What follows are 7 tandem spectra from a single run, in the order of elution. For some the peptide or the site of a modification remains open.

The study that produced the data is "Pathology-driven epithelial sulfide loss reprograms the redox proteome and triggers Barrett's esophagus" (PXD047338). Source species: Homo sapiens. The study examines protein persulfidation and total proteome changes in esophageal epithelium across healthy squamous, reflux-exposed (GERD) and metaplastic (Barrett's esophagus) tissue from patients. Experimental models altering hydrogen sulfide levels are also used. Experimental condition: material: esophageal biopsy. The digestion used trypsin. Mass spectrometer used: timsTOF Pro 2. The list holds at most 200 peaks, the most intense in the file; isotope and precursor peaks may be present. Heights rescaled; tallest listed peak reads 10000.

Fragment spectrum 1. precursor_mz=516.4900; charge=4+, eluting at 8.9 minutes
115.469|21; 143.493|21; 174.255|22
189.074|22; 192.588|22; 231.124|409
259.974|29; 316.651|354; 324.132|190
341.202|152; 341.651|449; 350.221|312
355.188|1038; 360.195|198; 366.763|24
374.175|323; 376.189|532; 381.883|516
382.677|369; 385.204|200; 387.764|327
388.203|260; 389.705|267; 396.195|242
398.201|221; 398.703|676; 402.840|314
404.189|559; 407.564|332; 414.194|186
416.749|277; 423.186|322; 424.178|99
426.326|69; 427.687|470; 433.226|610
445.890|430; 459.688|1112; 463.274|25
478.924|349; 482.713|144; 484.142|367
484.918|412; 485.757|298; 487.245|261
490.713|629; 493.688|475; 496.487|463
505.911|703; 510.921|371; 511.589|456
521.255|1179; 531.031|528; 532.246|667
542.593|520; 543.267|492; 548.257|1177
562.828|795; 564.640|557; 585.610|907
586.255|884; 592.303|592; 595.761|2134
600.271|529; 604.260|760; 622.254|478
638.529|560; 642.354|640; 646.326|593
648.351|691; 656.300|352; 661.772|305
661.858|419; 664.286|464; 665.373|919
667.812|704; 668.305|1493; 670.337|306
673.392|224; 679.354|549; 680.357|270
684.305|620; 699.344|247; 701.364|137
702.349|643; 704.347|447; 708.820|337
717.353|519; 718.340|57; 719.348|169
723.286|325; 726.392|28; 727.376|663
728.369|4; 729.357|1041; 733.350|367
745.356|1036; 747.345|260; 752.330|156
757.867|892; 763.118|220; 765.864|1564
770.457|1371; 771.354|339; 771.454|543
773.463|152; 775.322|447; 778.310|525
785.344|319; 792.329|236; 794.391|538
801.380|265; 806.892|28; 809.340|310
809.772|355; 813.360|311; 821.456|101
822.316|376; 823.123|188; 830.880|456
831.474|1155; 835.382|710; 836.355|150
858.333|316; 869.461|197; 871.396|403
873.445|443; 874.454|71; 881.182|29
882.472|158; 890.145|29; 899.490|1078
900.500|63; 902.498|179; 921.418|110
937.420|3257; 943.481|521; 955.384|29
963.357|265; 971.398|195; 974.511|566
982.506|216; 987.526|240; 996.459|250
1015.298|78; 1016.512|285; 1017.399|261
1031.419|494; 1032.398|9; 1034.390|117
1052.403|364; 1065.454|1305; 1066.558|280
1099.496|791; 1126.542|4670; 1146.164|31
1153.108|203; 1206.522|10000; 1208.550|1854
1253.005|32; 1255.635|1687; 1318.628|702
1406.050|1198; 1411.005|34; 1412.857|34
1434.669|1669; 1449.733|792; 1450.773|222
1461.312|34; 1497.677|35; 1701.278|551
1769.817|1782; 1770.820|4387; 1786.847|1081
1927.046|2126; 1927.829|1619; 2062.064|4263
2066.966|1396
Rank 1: unidentified

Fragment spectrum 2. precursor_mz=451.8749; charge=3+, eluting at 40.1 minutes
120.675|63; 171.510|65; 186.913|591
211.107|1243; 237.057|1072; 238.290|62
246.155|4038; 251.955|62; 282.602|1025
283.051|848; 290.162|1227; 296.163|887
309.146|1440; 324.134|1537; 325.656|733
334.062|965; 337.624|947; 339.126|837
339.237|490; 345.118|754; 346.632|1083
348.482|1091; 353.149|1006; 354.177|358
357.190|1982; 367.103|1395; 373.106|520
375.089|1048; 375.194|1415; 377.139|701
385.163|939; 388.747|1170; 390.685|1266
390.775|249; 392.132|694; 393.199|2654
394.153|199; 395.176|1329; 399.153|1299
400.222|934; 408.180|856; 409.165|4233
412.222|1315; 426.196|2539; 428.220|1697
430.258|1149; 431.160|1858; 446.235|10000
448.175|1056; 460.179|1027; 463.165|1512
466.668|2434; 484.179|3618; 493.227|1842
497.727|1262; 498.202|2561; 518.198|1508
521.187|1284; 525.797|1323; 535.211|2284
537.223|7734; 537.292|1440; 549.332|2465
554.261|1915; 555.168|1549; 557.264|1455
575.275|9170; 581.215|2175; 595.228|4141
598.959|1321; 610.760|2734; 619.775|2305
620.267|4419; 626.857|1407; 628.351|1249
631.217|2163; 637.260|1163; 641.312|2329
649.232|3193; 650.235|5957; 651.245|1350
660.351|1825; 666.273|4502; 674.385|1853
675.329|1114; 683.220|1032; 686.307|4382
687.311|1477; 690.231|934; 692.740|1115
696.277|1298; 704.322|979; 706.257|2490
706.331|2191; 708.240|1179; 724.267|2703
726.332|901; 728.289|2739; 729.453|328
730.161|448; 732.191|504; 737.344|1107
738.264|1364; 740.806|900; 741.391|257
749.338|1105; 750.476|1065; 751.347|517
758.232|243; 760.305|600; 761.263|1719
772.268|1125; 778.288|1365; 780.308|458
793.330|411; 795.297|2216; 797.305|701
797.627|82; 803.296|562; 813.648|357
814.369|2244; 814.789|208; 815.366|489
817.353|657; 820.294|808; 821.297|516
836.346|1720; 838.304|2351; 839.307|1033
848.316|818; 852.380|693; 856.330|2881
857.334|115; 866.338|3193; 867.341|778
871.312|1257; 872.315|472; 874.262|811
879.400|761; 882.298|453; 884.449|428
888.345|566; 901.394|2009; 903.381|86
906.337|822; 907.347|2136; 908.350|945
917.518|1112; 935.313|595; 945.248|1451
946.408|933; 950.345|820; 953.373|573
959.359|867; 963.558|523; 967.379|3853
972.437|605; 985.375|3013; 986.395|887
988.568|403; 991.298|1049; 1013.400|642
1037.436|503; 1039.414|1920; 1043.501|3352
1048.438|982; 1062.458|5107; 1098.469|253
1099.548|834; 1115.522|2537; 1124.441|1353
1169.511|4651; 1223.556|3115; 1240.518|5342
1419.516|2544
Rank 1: LAALEQEEAEAR plus an aluminium ion in place of three protons (+23.958 Da), site not determined - 90%
Protein match: Periplakin (PPL, O60437) | Organism: Homo sapiens
Matched peaks:
m/z 246.155: y_2
m/z 357.190: y_3-H2O
m/z 375.194: y_3
m/z 428.220: y_4-H2O
m/z 446.235: y_4
m/z 484.179: y_8-H2O^2+
m/z 557.264: y_5-H2O
m/z 575.275: y_5
m/z 728.289: y_6
m/z 856.330: y_7
m/z 857.334: y_7 M+1
m/z 967.379: y_8-H2O
m/z 985.375: y_8
m/z 1098.469: y_9
m/z 1169.511: y_10
m/z 1240.518: y_11

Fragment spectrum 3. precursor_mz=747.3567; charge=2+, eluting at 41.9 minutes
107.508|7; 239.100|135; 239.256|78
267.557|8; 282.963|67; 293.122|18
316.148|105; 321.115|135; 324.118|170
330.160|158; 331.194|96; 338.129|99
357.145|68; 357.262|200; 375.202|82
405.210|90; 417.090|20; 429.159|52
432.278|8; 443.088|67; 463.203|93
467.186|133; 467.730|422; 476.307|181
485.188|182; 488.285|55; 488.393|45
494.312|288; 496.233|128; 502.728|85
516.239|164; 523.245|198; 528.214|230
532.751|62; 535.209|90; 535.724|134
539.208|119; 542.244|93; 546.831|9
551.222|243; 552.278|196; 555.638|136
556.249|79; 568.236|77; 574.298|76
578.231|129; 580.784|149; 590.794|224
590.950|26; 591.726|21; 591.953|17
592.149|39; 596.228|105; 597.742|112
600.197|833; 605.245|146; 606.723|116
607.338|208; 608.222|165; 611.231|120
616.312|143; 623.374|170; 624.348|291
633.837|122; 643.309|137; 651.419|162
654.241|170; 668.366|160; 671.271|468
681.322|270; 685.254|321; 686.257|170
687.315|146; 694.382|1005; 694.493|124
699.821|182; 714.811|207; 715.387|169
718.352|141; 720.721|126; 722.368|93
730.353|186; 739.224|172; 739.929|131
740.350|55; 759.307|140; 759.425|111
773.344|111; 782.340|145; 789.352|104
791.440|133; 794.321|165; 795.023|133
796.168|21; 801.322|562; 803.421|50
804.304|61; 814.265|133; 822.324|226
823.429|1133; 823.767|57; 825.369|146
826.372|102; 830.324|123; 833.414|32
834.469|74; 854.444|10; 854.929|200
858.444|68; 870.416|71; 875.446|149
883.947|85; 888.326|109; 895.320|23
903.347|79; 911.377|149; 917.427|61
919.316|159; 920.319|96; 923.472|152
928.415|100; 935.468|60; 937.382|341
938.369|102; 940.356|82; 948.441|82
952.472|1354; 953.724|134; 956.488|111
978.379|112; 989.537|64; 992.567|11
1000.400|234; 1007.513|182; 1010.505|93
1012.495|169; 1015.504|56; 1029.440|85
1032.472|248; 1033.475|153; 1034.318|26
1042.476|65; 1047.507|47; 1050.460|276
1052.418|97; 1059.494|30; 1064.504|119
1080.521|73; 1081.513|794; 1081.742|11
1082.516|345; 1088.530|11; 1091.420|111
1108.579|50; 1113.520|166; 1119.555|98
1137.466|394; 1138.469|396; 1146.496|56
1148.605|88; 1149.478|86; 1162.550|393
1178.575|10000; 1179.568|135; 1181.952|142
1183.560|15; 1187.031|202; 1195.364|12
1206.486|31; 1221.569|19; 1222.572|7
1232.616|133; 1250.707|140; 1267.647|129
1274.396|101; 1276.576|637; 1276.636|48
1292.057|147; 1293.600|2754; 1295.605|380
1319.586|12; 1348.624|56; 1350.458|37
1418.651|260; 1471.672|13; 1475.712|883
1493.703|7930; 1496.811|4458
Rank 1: SLDPEEEAEHPIK - 99%
Chemical formula: C64H100N16O25 | Monoisotopic mass: 1492.7046 Da | Precursor error: -3.8 ppm | Protein match: Protein-glutamine gamma-glutamyltransferase E (TGM3, Q08188) | Organism: Homo sapiens
Matched peaks:
m/z 316.148: b_3
m/z 467.186: internal EAEH
m/z 467.730: y_8-H2O^2+
m/z 485.188: internal PEEE
m/z 494.312: y_4
m/z 532.751: y_9-NH3^2+
m/z 542.244: b_5
m/z 580.784: y_10-H2O^2+
m/z 694.382: y_6
m/z 823.429: y_7
m/z 952.472: y_8
m/z 1000.400: b_9
m/z 1064.504: y_9-NH3
m/z 1081.513: y_9
m/z 1082.516: y_9 M+1
m/z 1137.466: b_10
m/z 1138.469: b_10 M+1
m/z 1178.575: y_10
m/z 1179.568: y_10 M+1
m/z 1276.576: y_11-NH3
m/z 1293.600: y_11
m/z 1493.703: p

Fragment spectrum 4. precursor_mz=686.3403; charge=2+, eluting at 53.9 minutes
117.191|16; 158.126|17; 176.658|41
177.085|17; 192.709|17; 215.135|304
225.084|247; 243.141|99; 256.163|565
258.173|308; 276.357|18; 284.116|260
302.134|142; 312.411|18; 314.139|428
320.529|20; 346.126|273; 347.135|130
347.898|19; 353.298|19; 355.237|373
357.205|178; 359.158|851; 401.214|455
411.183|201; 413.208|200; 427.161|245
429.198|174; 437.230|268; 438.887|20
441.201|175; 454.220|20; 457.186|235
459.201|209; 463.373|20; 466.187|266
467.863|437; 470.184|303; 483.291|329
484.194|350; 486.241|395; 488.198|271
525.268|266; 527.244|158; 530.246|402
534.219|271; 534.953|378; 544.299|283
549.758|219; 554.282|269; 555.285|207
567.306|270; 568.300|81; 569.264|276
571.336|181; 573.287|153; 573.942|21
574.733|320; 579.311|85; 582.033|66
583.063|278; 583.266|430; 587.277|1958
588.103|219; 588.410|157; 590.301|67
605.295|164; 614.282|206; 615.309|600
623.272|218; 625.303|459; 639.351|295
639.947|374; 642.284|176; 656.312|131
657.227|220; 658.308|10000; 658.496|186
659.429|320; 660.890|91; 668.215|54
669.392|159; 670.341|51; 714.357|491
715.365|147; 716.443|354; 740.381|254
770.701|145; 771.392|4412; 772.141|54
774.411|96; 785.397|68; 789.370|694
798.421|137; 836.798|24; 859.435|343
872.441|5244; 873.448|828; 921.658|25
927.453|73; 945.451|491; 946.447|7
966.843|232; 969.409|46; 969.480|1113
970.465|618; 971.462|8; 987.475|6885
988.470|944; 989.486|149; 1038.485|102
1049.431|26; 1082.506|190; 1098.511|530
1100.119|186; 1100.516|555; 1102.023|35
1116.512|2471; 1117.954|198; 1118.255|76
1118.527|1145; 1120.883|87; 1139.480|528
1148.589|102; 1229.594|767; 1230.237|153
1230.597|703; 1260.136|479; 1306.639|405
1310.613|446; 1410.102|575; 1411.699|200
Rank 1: AALEDTLAET[Dehydrated]EAR - 50%; alternatively AALEDTLAETE[Dehydrated]AR - 30%; alternatively AALEDTLAE[Dehydrated]TEAR - 10%
Too few site-determining ions to place the modification firmly.
Protein match: Keratin, type I cytoskeletal 19 (KRT19, P08727) | Organism: Homo sapiens
Matched peaks (top candidate):
m/z 256.163: b_3
m/z 429.198: internal ALED
m/z 441.201: y_4-NH3
m/z 549.758: y_10-H2O^2+
m/z 569.264: y_5-H2O
m/z 583.266: b_6-H2O
m/z 587.277: y_5
m/z 615.309: y_11^2+
m/z 658.308: y_6
m/z 714.357: b_7
m/z 715.365: b_7 M+1
m/z 771.392: y_7
m/z 785.397: b_8
m/z 872.441: y_8
m/z 873.448: y_8 M+1
m/z 969.480: y_9-H2O
m/z 970.465: y_9-NH3
m/z 971.462: y_9-NH3 M+1
m/z 987.475: y_9
m/z 988.470: y_9 M+1
m/z 1098.511: y_10-H2O
m/z 1116.512: y_10
m/z 1229.594: y_11
m/z 1230.597: y_11 M+1

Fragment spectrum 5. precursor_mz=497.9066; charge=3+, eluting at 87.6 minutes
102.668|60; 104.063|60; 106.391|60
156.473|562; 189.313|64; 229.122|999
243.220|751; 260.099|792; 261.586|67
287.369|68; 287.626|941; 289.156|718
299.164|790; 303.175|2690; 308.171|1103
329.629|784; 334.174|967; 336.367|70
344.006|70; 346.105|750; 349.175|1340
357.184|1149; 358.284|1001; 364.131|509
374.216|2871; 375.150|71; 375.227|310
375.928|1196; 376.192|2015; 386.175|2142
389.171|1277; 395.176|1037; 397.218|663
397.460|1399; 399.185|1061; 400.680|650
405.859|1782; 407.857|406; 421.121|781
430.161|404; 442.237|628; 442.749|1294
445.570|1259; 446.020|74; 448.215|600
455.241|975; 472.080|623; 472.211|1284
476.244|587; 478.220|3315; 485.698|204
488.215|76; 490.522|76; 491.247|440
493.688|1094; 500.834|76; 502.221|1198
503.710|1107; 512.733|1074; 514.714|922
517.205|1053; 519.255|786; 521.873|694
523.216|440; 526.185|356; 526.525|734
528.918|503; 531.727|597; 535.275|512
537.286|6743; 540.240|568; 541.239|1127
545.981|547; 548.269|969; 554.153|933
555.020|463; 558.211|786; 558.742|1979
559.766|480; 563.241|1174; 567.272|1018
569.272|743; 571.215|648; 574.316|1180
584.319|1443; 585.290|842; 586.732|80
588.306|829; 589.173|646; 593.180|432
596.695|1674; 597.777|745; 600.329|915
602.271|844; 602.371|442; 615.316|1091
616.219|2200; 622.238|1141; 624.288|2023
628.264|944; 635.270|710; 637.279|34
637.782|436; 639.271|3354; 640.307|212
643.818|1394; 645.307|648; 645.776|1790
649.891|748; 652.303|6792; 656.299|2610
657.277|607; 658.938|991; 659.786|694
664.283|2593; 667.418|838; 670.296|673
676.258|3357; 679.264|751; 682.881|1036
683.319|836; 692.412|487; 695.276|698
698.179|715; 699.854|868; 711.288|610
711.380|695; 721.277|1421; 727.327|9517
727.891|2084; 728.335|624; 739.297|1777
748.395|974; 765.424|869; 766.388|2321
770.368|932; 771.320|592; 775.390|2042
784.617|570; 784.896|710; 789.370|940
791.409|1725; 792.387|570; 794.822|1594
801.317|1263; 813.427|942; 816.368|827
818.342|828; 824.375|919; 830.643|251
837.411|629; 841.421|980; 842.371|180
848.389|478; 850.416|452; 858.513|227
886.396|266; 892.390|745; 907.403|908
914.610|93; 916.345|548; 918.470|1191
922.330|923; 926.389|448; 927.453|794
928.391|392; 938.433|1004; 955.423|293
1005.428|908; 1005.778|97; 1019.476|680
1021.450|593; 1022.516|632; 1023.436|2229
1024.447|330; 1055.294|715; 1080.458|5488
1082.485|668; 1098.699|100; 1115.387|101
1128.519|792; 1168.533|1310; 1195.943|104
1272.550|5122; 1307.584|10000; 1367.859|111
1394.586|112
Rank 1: ALNLGYALDYAQR + an aluminium ion in place of three protons (+23.958 Da) (site open) - 90%
Protein match: Collagen alpha-3(VI) chain (COL6A3, P12111) | Organism: Homo sapiens
Matched peaks:
m/z 299.164: b_3
m/z 303.175: y_2
m/z 329.629: y_5-H2O^2+
m/z 334.174: internal LGY
m/z 357.184: y_3-NH3
m/z 374.216: y_3
m/z 386.175: y_6-H2O^2+
m/z 395.176: y_6^2+
m/z 448.215: internal NLGY
m/z 503.710: y_8-NH3^2+
m/z 531.727: y_9-H2O^2+
m/z 615.316: b_6-NH3
m/z 645.776: y_11-NH3^2+
m/z 676.258: y_5
m/z 771.320: y_6-H2O
m/z 842.371: y_7-H2O
m/z 955.423: b_9
m/z 1005.428: y_8-H2O
m/z 1023.436: y_8
m/z 1024.447: y_8 M+1
m/z 1080.458: y_9
m/z 1307.584: y_11

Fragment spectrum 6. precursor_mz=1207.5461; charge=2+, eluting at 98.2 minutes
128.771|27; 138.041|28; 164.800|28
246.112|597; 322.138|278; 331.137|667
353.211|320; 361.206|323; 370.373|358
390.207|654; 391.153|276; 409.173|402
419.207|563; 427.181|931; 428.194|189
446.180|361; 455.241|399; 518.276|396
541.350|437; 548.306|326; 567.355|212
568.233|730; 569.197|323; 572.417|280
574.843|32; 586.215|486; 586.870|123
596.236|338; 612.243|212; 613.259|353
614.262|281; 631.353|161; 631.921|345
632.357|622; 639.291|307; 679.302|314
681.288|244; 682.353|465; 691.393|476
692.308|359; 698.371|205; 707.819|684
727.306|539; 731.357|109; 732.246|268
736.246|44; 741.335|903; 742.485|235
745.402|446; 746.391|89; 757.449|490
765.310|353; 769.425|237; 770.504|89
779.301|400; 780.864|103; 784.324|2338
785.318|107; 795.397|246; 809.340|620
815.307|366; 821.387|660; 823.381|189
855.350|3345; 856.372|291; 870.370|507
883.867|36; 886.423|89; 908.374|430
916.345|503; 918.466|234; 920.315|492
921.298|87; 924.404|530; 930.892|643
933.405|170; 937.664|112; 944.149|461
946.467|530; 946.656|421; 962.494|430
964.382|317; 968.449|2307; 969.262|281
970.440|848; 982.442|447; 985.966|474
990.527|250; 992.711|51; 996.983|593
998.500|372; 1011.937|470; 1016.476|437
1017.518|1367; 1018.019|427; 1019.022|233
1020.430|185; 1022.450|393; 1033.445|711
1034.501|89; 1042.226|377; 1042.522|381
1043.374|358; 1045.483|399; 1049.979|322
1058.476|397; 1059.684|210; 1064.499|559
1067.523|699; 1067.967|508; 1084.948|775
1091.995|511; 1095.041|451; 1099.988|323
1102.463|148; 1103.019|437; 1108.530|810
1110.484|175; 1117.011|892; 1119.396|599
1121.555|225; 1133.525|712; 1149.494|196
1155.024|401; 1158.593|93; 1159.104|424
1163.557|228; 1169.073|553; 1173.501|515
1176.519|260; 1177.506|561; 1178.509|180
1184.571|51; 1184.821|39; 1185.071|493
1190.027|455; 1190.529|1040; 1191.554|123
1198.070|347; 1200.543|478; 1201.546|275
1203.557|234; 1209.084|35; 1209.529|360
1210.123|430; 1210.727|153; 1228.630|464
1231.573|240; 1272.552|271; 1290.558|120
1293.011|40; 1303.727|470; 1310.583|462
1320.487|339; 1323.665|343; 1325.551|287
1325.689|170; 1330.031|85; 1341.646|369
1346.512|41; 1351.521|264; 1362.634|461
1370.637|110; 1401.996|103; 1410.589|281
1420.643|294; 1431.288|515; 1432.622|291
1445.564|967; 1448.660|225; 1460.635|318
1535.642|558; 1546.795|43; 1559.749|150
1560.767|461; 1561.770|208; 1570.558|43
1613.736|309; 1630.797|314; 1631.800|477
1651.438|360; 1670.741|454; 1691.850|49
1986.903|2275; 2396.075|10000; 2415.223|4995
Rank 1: VLSAM[Oxidation]INSNDDNGVLAGNWSGTY - 90%
Chemical formula: C102H156N28O38S | Monoisotopic mass: 2413.0856 Da | Precursor error: -3.3 ppm | Protein match: Protein-glutamine gamma-glutamyltransferase E (TGM3, Q08188) | Organism: Homo sapiens
Matched peaks:
m/z 322.138: y_3-H2O
m/z 409.173: y_4-H2O
m/z 427.181: y_4
m/z 613.259: y_5
m/z 614.262: y_5 M+1
m/z 631.353: b_6
m/z 727.306: y_6
m/z 745.402: b_7
m/z 784.324: y_7
m/z 855.350: y_8
m/z 918.466: a_9
m/z 946.467: b_9
m/z 968.449: y_9
m/z 1067.523: y_10
m/z 1176.519: b_11
m/z 1272.552: b_12-H2O
m/z 1290.558: b_12
m/z 1559.749: b_15
m/z 1613.736: b_16-NH3
m/z 1630.797: b_16
m/z 1631.800: b_16 M+1
m/z 1670.741: b_17-NH3

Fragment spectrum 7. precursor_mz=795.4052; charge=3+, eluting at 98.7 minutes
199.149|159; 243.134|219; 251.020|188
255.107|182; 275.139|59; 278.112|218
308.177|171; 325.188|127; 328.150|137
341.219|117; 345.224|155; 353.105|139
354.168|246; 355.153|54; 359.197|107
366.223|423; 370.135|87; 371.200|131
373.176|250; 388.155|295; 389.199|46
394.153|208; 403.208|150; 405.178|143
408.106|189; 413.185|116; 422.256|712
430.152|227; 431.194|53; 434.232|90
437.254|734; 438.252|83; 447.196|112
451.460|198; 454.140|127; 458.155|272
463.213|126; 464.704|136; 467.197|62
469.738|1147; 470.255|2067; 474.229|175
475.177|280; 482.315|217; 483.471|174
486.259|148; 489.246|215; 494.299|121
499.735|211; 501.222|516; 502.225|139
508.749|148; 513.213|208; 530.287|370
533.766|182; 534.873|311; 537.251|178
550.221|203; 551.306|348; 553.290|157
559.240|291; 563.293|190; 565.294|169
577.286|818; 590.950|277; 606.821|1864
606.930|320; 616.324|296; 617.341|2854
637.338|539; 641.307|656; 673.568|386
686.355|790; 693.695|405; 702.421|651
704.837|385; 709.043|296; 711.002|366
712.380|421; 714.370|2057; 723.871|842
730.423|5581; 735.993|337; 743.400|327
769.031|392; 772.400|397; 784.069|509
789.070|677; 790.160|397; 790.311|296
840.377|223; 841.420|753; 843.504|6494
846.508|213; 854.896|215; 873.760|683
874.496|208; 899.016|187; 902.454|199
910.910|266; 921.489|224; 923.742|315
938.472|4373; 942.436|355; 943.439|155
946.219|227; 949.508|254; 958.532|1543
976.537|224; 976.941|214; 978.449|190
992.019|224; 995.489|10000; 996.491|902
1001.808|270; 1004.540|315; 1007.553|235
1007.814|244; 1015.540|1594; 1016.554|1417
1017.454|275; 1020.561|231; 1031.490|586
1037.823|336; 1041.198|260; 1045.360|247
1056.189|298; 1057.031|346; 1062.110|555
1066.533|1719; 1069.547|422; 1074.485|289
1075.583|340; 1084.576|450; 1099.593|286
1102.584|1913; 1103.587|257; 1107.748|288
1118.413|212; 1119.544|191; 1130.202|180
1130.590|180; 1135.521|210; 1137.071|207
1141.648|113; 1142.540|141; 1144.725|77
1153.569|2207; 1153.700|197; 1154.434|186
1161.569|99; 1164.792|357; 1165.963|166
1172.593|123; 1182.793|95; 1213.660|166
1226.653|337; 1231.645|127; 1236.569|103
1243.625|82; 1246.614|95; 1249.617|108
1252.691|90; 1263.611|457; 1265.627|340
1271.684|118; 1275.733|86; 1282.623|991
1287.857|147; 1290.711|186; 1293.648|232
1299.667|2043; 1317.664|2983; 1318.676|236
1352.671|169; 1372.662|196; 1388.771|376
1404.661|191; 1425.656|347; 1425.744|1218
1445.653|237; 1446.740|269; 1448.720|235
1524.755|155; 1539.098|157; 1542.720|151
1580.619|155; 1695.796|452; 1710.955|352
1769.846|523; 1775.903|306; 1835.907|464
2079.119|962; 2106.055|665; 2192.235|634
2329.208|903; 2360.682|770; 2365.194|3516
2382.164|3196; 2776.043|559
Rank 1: RDVVFLIDGSQSAGPEFQYVR at M+1 - 90%
Chemical formula: C107H163N29O33 | Monoisotopic mass: 2382.1968 Da | Protein match: Collagen alpha-3(VI) chain (COL6A3, P12111) | Organism: Homo sapiens
Matched peaks:
m/z 255.107: b_2-NH3
m/z 371.200: b_3
m/z 405.178: internal EFQ
m/z 422.256: b_7^2+
m/z 431.194: internal GPEF
m/z 437.254: y_3
m/z 469.738: y_7^2+
m/z 489.246: y_8-H2O^2+
m/z 502.225: internal PEFQ
m/z 533.766: y_9^2+
m/z 577.286: y_10^2+
m/z 606.821: b_11-H2O^2+
m/z 617.341: b_5
m/z 641.307: y_11^2+
m/z 686.355: b_13-NH3^2+
m/z 704.837: y_13-NH3^2+
m/z 712.380: y_5
m/z 714.370: b_14-H2O^2+
m/z 730.423: b_6
m/z 789.070: p-H2O^3+
m/z 841.420: y_6
m/z 843.504: b_7
m/z 938.472: y_7
m/z 958.532: b_8
m/z 978.449: y_8-NH3
m/z 995.489: y_8
m/z 996.491: y_8 M+1
m/z 1015.540: b_9
m/z 1066.533: y_9
m/z 1084.576: b_10-H2O
m/z 1102.584: b_10
m/z 1103.587: b_10 M+1
m/z 1153.569: y_10
m/z 1263.611: y_11-H2O
m/z 1299.667: b_12-H2O
m/z 1317.664: b_12
m/z 1318.676: b_12 M+1
m/z 1425.656: y_13
m/z 1524.755: b_15-H2O